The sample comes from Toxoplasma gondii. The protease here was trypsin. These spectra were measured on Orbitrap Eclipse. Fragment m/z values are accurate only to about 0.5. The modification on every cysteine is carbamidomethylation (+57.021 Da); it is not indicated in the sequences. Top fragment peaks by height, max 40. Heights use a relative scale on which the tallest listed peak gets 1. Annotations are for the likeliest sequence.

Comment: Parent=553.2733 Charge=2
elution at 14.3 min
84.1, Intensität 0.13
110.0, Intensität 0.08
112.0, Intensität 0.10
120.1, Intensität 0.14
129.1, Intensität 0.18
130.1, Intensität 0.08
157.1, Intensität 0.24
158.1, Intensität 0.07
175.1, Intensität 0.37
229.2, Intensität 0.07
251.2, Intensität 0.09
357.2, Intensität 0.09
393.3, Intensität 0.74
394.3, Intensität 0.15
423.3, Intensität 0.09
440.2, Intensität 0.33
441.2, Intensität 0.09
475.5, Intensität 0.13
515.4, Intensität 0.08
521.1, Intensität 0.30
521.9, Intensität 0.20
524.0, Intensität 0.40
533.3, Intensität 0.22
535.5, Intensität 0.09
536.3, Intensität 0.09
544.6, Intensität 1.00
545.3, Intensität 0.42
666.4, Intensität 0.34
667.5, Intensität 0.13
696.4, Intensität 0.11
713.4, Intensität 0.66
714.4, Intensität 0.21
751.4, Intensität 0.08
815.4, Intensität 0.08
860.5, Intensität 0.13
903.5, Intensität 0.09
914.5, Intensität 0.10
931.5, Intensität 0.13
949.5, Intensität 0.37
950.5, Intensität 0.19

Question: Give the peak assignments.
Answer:
- 120.1: immonium F
- 129.1: a1
- 157.1: y1-H2O
- 175.1: y1
- 229.2: y2-NH3
- 357.2: b7 2+
- 393.3: y3
- 394.3: y3 13C
- 423.3: b4-NH3
- 440.2: b4
- 441.2: b4 13C
- 475.5: y9 2+
- 544.6: p-H2O 2+
- 666.4: y6
- 667.5: y6 13C
- 696.4: b7-NH3
- 713.4: b7
- 714.4: b7 13C
- 860.5: b8
- 903.5: a9
- 914.5: b9-NH3
- 931.5: b9
- 949.5: y9
- 950.5: y9 13C

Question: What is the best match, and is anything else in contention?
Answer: RPADSADFAR
Estimated confidence: 0.99

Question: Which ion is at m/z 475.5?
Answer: That peak, m/z 475.5, is y9 2+: the last 9 residues (PADSADFAR), charge 2+.